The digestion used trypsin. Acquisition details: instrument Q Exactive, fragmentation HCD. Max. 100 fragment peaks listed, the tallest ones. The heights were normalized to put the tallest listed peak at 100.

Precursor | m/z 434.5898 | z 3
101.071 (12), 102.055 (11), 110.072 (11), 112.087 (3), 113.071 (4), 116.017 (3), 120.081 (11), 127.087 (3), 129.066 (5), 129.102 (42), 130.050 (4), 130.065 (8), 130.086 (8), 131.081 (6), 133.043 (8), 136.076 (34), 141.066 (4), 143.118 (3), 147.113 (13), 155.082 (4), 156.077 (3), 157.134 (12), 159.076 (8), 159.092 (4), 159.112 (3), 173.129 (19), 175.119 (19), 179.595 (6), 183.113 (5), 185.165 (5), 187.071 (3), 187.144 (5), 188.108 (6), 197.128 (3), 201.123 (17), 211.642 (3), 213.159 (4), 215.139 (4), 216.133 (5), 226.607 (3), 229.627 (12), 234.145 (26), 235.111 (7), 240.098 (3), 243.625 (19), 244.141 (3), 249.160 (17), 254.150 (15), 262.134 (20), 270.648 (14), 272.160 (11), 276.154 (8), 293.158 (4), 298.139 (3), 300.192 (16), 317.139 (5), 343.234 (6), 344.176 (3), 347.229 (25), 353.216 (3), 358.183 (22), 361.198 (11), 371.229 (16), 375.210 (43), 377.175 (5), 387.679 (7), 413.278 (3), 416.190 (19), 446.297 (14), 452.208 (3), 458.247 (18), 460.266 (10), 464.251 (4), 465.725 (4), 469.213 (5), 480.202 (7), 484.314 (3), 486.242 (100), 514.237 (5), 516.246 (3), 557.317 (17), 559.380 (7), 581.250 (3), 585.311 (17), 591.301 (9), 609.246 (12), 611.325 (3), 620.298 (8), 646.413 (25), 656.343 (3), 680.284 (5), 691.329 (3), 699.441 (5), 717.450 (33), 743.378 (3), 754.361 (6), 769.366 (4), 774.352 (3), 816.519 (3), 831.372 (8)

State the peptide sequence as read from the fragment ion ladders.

In neutral form, the 3+ precursor at m/z 434.5898 has a mass of 1300.748 Da.

Reading the y ions from the C-terminus, with water plus a proton (19.018) as the start:
y1 147.113: +128.095 = K
y2 234.145: +87.032 = S
y3 347.229: +113.084 = L/I
y4 446.297: +99.068 = V
y5 559.380: +113.083 = L/I
y6 646.413: +87.033 = S
y7 717.450: +71.037 = A
y8 816.519: +99.069 = V
From the last y ion to the whole peptide (MH+): 485.24 = a gap, not read here

Series: b; read from: N-terminus; start: a proton (1.007):
b2 244.141: +243.134 = a gap (could be D + K, or R + S, in either order)
b3 358.183: +114.042 = N
b4 486.242: +128.059 = Q
b5 585.311: +99.069 = V
b6 656.343: +71.032 = A
b7 743.378: +87.035 = S

Partial sequence: <243.134>NQVASLVLSK. Each L may be isoleucine.

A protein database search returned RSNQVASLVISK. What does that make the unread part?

- RS: calculated 243.133, observed 243.134
Total: 1300.746 Da calculated, 1300.748 Da from the precursor.

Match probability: 99%
Fragment ions: 101.071 (imm. Q), 112.087 (imm. R-NH3), 129.102 (y1-H2O), 130.086 (y1-NH3), 147.113 (y1), 179.595 (b3(2+)), 215.139 (y4-NH3(2+)), 216.133 (y2-H2O), 234.145 (y2), 235.111 (b4-NH3(2+)), 243.625 (b4(2+)), 244.141 (b2), 254.150 (int. ASL-H2O), 272.160 (int. ASL), 293.158 (b5(2+)), 300.192 (int. SLV), 347.229 (y3), 358.183 (b3), 371.229 (int. VASL), 413.278 (int. SLVI), 446.297 (y4), 458.247 (a4), 469.213 (b4-NH3), 486.242 (b4), 557.317 (a5), 559.380 (y5), 585.311 (b5), 646.413 (y6), 656.343 (b6), 699.441 (y7-H2O), 717.450 (y7), 743.378 (b7), 816.519 (y8)